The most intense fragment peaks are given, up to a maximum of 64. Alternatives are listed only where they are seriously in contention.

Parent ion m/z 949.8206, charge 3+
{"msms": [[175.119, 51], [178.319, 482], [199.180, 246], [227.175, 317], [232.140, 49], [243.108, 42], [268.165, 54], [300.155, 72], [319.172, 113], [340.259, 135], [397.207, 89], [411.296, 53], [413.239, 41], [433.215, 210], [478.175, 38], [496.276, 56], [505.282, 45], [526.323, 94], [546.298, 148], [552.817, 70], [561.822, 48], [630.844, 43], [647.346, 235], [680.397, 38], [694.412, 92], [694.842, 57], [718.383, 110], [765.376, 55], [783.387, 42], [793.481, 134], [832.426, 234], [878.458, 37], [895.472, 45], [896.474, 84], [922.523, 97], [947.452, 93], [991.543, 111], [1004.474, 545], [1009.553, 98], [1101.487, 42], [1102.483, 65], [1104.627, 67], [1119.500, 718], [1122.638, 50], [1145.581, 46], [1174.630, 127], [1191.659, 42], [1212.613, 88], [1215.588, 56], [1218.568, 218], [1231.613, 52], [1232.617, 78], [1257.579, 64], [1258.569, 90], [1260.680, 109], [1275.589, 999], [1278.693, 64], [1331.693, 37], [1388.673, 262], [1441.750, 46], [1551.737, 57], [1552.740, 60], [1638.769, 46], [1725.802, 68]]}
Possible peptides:
1. IILADPAVESLSSYIGVDGDNATLNSGR, probability 99%
Calculated monoisotopic mass: 2846.4298 Da
Precursor mass error: +3.6 ppm
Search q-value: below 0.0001
Measured neutral mass: 2846.440 Da
Stretches of unproven order: P6-A7
Peak identities: 175.119: y1, 232.140: y2, 319.172: y3, 433.215: y4, 546.298: y5, 647.346: y6, 718.383: y7, 832.426: y8, 947.452: y9, 1004.474: y10, 1119.500: y11, 1218.568: y12, 1275.589: y13, 1388.673: y14, 694.842: y14 2+, 1551.737: y15, 1638.769: y16, 1725.802: y17, 227.175: b2, 340.259: b3, 411.296: b4, 526.323: b5, 694.412: b7, 793.481: b8, 922.523: b9, 1009.553: b10, 1122.638: b11, 1101.487: y11-H2O, 1102.483: y11-NH3, 1257.579: y13-H2O, 1258.569: y13-NH3, 991.543: b10-H2O, 1104.627: b11-H2O, 1191.659: b12-H2O, 1278.693: b13-H2O, 1441.750: b14-H2O, 199.180: a2, 268.165: PAV internal, 300.155: LAD internal, 397.207: LADP internal, 413.239: ILAD internal, 1552.740: y15 isotope

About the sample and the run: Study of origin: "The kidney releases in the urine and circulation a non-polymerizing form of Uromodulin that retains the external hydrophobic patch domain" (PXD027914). The sample: organism: Homo sapiens; method: Orbitrap Fusion Lumos, trypsin digest, EThcD. Proteins were proteolysed with trypsin. These are HCD spectra.